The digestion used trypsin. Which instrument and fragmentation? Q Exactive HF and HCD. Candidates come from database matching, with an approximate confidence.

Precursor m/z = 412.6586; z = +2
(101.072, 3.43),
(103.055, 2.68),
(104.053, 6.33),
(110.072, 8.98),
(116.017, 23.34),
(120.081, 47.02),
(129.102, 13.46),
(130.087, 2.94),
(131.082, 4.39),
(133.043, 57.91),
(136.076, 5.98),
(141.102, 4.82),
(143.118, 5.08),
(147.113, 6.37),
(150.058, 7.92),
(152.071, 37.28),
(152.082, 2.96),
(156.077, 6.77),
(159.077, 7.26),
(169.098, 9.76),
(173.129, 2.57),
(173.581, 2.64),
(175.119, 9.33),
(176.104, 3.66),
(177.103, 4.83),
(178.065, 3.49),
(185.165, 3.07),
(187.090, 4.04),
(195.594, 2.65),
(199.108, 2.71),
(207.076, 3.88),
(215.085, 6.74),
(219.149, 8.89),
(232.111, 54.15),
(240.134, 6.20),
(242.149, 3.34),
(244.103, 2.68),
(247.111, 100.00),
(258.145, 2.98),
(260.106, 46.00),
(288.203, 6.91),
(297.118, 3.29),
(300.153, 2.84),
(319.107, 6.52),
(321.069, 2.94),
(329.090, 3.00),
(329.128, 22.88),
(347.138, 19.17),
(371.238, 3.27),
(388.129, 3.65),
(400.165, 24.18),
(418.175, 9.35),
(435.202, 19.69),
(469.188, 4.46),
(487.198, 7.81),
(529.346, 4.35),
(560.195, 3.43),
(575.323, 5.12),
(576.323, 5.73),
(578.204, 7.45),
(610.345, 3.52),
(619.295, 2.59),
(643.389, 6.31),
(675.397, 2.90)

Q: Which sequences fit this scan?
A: C[+57.0215]VSAC[+57.0215]PM (0.95)

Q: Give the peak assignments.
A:
ion	m/z
y1	150.06
y2	247.11
b2	260.11
b3	347.14
b4	418.18
b5	578.20
b3-18	329.13
b4-18	400.17
b5-18	560.20
a1	133.04
a2	232.11
SA-28 internal	131.08
SA internal	159.08
VSA-18 internal	240.13
VSA internal	258.15
SAC[+57.0215] internal	319.11
imm M	104.05

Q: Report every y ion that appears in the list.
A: y1 and y2.